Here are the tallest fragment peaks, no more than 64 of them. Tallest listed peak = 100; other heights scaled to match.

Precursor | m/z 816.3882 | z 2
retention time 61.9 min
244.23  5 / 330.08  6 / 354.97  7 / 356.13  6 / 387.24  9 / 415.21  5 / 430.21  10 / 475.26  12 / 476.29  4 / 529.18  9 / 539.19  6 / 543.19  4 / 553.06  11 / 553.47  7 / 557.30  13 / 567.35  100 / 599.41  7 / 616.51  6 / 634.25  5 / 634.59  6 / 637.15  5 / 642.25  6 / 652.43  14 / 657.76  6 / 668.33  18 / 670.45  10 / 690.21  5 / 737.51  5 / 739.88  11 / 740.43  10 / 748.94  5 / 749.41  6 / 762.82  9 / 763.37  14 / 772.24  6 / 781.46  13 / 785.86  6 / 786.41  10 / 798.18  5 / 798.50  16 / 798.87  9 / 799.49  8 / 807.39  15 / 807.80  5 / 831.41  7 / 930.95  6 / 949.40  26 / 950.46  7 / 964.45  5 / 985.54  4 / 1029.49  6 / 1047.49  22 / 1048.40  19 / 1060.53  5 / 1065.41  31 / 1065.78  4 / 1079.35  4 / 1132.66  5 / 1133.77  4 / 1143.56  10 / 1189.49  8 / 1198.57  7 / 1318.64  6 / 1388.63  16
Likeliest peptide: LTVEEDNYTPPEPK (confidence 99%)
Modified residues: none
Theoretical neutral mass: 1630.7726 Da
Matched intensity: 37%
Bond coverage: 7 of 13
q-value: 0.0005
From protein: Rho GDP-dissociation inhibitor (AB1Y20_002617, A0AB34J9T0)
Position in protein: 14-27
Order taken from the database: L1-V3, D6-N7, P10-E12, P13-K14
Labelled peaks:
244.23  5 [y2] / 330.08  6 [n/a] / 354.97  7 [n/a] / 356.13  6 [n/a] / 387.24  9 [n/a] / 415.21  5 [a4] / 430.21  10 [n/a] / 475.26  12 [n/a] / 476.29  4 [n/a] / 529.18  9 [n/a] / 539.19  6 [n/a] / 543.19  4 [n/a] / 553.06  11 [n/a] / 553.47  7 [n/a] / 557.30  13 [n/a] / 567.35  100 [y5] / 599.41  7 [n/a] / 616.51  6 [n/a] / 634.25  5 [n/a] / 634.59  6 [n/a] / 637.15  5 [n/a] / 642.25  6 [n/a] / 652.43  14 [n/a] / 657.76  6 [n/a] / 668.33  18 [y6] / 670.45  10 [n/a] / 690.21  5 [n/a] / 737.51  5 [n/a] / 739.88  11 [n/a] / 740.43  10 [n/a] / 748.94  5 [n/a] / 749.41  6 [n/a] / 762.82  9 [n/a] / 763.37  14 [n/a] / 772.24  6 [n/a] / 781.46  13 [n/a] / 785.86  6 [n/a] / 786.41  10 [n/a] / 798.18  5 [n/a] / 798.50  16 [n/a] / 798.87  9 [n/a] / 799.49  8 [n/a] / 807.39  15 [precursor-H2O(2+)] / 807.80  5 [n/a] / 831.41  7 [y7] / 930.95  6 [n/a] / 949.40  26 [n/a] / 950.46  7 [n/a] / 964.45  5 [b8] / 985.54  4 [n/a] / 1029.49  6 [n/a] / 1047.49  22 [b9-H2O] / 1048.40  19 [n/a] / 1060.53  5 [y9] / 1065.41  31 [b9] / 1065.78  4 [n/a] / 1079.35  4 [n/a] / 1132.66  5 [n/a] / 1133.77  4 [n/a] / 1143.56  10 [n/a] / 1189.49  8 [y10] / 1198.57  7 [n/a] / 1318.64  6 [y11] / 1388.63  16 [b12]

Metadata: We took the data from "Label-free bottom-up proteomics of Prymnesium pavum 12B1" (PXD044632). Organism: Prymnesium parvum. Recorded for this sample: strain: 12B1; material: lyophilized cell pellet; extract: tryptic peptides (urea/SDS lysate). Digestion protease: trypsin. The measurements used Orbitrap Fusion as the mass spectrometer and CID for fragmentation. Fragments were measured at unit resolution, so match them within 0.5 m/z.